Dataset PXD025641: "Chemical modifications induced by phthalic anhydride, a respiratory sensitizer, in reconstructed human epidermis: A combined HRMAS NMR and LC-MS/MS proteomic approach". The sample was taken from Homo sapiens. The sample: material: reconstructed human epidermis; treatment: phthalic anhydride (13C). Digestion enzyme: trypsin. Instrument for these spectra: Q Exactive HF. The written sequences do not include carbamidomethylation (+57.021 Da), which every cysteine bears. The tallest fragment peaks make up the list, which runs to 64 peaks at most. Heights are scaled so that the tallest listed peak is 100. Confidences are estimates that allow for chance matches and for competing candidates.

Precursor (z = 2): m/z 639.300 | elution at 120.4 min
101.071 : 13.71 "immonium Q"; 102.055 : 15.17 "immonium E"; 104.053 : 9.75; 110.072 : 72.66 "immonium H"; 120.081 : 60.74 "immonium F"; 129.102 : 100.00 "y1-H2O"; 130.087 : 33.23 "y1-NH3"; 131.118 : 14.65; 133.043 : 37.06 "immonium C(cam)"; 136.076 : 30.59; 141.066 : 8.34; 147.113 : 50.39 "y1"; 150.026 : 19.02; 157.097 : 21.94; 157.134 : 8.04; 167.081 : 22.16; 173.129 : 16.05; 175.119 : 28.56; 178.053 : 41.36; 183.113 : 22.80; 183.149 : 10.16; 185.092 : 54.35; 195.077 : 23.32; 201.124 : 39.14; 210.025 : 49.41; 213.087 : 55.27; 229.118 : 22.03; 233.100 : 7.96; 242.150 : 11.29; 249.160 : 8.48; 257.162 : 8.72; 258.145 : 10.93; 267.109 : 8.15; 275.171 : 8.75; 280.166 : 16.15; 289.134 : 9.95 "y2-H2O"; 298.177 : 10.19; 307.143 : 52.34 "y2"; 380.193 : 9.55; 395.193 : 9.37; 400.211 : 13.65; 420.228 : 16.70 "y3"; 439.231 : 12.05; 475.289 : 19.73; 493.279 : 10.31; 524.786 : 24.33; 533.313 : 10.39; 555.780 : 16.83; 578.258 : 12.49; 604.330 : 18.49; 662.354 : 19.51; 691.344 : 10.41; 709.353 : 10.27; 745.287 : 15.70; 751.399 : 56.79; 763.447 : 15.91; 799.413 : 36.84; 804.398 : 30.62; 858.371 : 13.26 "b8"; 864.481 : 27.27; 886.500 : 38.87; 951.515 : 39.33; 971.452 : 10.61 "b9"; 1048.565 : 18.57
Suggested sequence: TAEQHSFGICK (90%)
Mods: only the fixed ones; Molecular formula: C54H84N16O18S; Calculated mass: 1276.5870 Da; Share of listed intensity explained: 31%; Bonds covered: 3 of 10; Measured neutral mass: 1276.585 Da; Order not shown by the fragments: T1-G8
Probably co-isolated: LDPSIFESLQK, charge 2, m/z 638.84; its peaks: b2 229.118, y2 275.171, y4 475.289, y5 604.330, y6 751.399, y7 864.481, y8 951.515, y9 1048.565